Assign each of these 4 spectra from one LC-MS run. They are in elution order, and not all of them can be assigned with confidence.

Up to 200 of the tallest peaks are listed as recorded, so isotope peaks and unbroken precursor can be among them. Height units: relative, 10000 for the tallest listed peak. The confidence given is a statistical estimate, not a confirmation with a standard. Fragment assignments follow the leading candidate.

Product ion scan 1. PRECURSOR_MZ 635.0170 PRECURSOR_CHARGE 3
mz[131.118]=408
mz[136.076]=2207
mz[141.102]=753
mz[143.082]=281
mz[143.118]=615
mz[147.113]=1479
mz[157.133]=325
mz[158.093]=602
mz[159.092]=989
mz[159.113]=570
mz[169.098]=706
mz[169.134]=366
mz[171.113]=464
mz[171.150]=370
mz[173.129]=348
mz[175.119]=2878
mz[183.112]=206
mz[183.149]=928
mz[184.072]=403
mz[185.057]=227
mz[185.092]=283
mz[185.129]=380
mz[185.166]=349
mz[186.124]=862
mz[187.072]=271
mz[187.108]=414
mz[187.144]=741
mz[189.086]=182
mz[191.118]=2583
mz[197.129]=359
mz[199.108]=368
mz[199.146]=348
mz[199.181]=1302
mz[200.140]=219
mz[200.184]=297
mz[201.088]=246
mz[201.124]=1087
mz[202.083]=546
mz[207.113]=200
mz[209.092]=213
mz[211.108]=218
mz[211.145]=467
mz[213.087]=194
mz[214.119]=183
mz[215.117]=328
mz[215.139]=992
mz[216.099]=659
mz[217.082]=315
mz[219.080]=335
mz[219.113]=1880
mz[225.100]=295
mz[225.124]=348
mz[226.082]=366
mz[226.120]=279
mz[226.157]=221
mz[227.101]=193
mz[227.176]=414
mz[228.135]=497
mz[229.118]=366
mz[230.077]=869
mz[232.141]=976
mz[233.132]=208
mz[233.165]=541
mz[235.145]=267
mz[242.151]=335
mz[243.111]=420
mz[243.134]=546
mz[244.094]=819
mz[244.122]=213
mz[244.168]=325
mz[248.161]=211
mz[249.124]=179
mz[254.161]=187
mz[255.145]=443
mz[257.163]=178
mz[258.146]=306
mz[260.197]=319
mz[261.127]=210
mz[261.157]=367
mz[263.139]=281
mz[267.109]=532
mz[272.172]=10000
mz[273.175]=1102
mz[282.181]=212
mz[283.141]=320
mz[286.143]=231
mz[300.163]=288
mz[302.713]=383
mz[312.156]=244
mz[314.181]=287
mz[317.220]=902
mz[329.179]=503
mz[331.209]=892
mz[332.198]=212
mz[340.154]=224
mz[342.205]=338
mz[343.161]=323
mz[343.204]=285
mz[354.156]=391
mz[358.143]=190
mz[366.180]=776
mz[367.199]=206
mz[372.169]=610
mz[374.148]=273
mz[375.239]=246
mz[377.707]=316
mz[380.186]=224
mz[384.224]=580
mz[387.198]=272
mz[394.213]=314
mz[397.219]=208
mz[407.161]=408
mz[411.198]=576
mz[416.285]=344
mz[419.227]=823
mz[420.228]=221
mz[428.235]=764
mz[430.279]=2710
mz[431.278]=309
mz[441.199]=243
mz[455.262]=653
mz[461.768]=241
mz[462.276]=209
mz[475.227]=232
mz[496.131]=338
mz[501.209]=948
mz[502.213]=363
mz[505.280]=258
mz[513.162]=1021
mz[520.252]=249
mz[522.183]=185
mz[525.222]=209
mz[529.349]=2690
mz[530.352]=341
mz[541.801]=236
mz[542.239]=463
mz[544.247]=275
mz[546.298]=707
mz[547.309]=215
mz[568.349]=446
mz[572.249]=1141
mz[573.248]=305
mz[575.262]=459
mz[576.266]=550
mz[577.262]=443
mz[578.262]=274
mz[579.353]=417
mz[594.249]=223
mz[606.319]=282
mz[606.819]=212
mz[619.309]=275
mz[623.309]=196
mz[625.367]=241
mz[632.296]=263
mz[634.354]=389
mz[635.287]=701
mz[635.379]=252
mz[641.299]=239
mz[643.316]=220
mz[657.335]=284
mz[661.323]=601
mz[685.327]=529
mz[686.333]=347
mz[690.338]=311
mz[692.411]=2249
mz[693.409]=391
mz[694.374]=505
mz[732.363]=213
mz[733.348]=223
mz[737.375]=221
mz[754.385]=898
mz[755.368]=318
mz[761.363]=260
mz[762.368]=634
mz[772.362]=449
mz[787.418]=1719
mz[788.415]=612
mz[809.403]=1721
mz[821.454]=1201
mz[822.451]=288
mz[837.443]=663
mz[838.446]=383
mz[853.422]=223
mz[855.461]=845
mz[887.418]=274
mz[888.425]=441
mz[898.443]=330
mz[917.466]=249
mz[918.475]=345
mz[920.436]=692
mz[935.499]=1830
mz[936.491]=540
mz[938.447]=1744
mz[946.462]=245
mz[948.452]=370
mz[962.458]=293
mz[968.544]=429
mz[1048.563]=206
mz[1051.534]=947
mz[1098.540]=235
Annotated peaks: y1 = 175.119 | y2 = 232.141 | y3 = 331.209 | y4 = 430.279 | y5 = 529.349 | y6 = 692.411 | y7 = 821.454 | y8 = 935.499 | b2 = 199.108 | b3 = 384.224 | b4 = 455.262 | b4 2+ = 228.135 | b5 = 568.349 | b6 = 625.367 | b7 2+ = 377.707 | b8 = 855.461 | b8 2+ = 428.235 | b9 = 968.544 | b10 2+ = 541.801 | b11 2+ = 606.319 | y1-NH3 = 158.093 | y2-NH3 = 215.117 | y3-NH3 = 314.181 | y8-NH3 = 918.475 | b3-NH3 = 367.199 | b8-H2O = 837.443 | b8-H2O 2+ = 419.227 | a2 = 171.113 | internal ALG = 242.151 | immonium Y = 136.076 | y4 iso1 = 431.278 | y5 iso1 = 530.352 | b11 2+ iso1 = 606.819 | y6 iso1 = 693.409 | y7 iso1 = 822.451 | b8-H2O iso1 = 838.446
Candidate: PTK(cam)ALGETLNEYVVVGR (confidence 90%)
Backbone bonds with an ion: 15 of 16
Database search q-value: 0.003
Protein's organism: Caenorhabditis elegans

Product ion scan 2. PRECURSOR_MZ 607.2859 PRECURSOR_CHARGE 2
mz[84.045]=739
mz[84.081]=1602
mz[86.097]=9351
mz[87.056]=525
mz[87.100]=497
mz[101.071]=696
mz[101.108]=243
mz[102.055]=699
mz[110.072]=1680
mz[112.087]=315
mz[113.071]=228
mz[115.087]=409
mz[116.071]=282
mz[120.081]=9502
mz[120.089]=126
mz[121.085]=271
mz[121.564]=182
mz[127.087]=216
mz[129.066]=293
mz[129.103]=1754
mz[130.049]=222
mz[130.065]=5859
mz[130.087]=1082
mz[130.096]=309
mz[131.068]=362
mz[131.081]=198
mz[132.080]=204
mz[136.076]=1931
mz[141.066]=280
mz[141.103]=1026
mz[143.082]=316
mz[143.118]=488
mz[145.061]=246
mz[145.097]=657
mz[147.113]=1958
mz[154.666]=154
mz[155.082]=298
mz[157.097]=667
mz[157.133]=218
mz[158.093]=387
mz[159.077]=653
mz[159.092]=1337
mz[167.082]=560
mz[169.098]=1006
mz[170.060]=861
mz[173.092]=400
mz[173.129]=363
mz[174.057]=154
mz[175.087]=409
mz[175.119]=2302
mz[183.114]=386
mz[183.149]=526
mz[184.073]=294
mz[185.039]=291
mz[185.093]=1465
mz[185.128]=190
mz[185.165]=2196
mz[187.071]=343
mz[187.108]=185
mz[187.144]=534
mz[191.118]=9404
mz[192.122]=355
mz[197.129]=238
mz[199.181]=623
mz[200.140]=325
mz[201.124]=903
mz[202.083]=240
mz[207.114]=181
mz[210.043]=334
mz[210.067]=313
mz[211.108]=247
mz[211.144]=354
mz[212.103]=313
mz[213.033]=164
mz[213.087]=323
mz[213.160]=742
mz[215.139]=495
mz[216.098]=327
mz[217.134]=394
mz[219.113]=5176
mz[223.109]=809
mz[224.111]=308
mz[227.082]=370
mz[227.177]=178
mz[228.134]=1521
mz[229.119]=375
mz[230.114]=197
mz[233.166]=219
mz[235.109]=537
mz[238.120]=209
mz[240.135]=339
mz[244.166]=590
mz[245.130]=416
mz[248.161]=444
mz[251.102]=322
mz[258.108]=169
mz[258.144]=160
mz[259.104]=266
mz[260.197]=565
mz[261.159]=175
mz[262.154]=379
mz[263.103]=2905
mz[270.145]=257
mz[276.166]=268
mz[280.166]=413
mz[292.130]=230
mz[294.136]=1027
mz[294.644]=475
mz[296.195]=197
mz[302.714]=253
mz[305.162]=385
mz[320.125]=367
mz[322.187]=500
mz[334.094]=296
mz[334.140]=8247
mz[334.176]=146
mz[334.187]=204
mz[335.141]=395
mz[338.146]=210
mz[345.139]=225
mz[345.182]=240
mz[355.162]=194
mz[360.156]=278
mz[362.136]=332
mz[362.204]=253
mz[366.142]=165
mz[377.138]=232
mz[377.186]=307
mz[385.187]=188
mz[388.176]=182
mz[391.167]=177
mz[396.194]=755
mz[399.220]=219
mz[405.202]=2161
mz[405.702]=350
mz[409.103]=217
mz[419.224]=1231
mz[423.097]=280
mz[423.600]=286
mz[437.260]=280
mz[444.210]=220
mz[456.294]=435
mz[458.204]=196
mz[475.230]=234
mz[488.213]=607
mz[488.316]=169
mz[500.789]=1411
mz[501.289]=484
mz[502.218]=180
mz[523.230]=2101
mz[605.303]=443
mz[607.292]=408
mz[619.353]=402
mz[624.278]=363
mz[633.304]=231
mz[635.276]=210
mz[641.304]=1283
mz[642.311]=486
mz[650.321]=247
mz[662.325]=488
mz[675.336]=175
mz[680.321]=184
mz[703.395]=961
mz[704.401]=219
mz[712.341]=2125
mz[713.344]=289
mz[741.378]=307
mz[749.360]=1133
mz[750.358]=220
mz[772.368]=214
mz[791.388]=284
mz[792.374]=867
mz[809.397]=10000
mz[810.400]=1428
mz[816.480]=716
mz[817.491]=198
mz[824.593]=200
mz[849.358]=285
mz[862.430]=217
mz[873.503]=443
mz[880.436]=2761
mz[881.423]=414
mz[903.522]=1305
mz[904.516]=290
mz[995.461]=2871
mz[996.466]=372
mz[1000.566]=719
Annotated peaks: y1 = 175.119 | y2 = 322.187 | y4 = 641.304 | y5 = 712.341 | y6 = 809.397 | y6 2+ = 405.202 | y7 = 880.436 | y8 = 995.461 | b2 = 219.113 | b3 = 334.140 | y1-NH3 = 158.093 | y2-NH3 = 305.162 | y3-NH3 = 523.230 | y4-NH3 = 624.278 | y6-H2O = 791.388 | y6-NH3 = 792.374 | y6-H2O 2+ = 396.194 | y7-H2O = 862.430 | a2 = 191.118 | internal AP-CO = 141.103 | internal AT-CO = 145.097 | internal AT-H2O = 155.082 | internal DA-CO = 159.077 | internal AP = 169.098 | internal AT = 173.092 | internal DA = 187.071 | internal FD-CO = 235.109 | internal APA = 240.135 | internal FD = 263.103 | internal PAT = 270.145 | internal TW(diox)-CO = 292.130 | internal TW(diox) = 320.125 | internal DAPA = 355.162 | internal PATW(diox) = 488.213 | immonium R-NH3 = 112.087 | immonium F = 120.081 | immonium W = 159.092 | immonium F iso1 = 121.085 | a2 iso1 = 192.122 | b3 iso1 = 335.141 | y6 2+ iso1 = 405.702 | y4 iso1 = 642.311 | y5 iso1 = 713.344 | y6 iso1 = 810.400 | y8 iso1 = 996.466
Candidate: AFDAPATW(diox)FR (confidence 90%)
Backbone bonds with an ion: 7 of 9
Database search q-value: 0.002
Protein's organism: Caenorhabditis elegans

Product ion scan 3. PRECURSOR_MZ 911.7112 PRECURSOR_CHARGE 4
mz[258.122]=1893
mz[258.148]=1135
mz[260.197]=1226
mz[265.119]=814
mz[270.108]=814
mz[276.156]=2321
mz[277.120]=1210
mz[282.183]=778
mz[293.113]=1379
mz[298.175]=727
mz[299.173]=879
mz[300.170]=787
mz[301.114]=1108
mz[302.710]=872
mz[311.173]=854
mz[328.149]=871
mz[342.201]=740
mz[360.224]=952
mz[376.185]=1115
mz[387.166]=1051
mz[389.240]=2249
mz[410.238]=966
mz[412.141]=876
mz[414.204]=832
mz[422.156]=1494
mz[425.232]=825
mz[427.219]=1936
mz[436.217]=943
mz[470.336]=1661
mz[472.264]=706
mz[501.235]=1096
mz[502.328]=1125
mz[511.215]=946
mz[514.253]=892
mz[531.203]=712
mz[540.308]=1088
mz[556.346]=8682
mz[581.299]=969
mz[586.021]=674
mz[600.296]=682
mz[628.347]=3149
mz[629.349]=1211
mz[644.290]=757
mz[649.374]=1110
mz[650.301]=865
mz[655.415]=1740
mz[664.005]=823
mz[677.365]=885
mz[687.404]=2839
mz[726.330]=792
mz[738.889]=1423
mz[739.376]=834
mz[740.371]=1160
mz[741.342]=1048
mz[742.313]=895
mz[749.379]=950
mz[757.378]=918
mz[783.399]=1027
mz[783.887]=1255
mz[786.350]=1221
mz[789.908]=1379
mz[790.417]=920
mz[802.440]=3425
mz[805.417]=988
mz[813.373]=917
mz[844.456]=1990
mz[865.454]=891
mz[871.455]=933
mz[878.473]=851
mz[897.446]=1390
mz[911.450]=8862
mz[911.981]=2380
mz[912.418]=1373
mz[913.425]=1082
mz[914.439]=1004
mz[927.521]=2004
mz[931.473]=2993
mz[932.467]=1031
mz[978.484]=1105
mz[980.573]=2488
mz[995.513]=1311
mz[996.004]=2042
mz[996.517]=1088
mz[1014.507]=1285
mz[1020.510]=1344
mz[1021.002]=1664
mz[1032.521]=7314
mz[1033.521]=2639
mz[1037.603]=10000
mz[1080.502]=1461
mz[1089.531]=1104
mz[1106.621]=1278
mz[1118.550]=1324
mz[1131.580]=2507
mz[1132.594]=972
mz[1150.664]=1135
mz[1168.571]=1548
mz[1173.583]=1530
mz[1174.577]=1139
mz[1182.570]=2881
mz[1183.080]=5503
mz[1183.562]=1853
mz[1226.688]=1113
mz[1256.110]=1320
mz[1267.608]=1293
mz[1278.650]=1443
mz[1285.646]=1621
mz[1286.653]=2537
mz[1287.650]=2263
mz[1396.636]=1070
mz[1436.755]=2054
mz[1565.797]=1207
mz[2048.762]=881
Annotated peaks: y2 = 276.156 | y3 = 389.240 | y4 = 502.328 | y6 = 687.404 | y7 = 802.440 | y8 = 931.473 | y9 = 1032.521 | y10 = 1131.580 | y11 = 1278.650 | y14 = 1565.797 | y14 2+ = 783.399 | b3 = 328.149 | b4 = 427.219 | b5 = 540.308 | b6 = 677.365 | b10 = 1106.621 | b14 2+ = 738.889 | b19 2+ = 995.513 | b19 3+ = 664.005 | b21 2+ = 1089.531 | b23 2+ = 1182.570 | b24 2+ = 1256.110 | y2-H2O = 258.148 | y9-H2O = 1014.507 | b17-H2O 2+ = 878.473 | b23-H2O 2+ = 1173.583 | internal PDG = 270.108 | internal PLS = 298.175 | internal GQI = 299.173 | internal DGQ = 301.114 | internal EVI = 342.201 | internal EFV = 376.185 | internal PLSTD = 514.253 | y9 iso1 = 1033.521 | b23 2+ iso1 = 1183.080
Candidate: TPEVIHSITKPDGTPLSTDSTGEFVTEDGQIIEK as its M+2 isotope (confidence 99%)
Backbone bonds with an ion: 18 of 33
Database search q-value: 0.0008
Protein's organism: Caenorhabditis elegans

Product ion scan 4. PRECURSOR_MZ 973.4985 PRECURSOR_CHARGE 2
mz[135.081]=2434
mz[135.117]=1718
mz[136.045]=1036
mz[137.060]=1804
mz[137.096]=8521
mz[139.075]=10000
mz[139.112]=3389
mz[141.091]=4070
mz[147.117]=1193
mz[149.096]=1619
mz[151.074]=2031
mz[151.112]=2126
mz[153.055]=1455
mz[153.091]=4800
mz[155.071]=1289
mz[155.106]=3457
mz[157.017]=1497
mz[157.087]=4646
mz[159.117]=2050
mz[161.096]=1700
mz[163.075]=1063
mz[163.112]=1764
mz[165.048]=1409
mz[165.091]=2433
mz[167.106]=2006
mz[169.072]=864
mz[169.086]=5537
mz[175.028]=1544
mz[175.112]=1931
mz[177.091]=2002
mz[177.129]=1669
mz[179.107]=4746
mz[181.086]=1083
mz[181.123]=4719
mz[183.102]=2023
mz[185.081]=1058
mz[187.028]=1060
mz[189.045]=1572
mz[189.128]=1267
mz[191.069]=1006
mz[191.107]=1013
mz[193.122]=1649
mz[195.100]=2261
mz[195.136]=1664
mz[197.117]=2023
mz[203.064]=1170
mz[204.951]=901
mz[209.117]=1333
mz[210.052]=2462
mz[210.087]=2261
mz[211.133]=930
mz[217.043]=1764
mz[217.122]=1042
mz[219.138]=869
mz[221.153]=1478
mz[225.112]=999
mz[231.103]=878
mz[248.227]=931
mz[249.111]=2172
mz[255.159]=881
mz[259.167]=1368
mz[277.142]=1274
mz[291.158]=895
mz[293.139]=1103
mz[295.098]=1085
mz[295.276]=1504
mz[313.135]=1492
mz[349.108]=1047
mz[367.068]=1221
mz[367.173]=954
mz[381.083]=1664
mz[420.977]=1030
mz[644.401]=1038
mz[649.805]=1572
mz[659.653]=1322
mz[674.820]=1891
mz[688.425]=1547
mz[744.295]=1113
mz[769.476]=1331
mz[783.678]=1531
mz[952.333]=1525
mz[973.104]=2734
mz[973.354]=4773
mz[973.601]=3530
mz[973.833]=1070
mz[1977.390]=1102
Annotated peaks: y6 = 769.476 | b7 = 744.295
Candidate: SQNPEGMDFLGERVPIR as its M+1 isotope (confidence 50%) or DSYELTLRVRDGGDPPR (confidence 5%)

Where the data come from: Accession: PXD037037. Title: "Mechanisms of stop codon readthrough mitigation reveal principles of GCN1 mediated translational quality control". Species listed for the study: Caenorhabditis elegans and Homo sapiens. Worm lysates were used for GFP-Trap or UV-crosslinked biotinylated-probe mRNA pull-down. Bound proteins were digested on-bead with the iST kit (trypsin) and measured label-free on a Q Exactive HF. The digestion used trypsin. The fragmentation method was HCD, and the measurements were made on Q Exactive HF.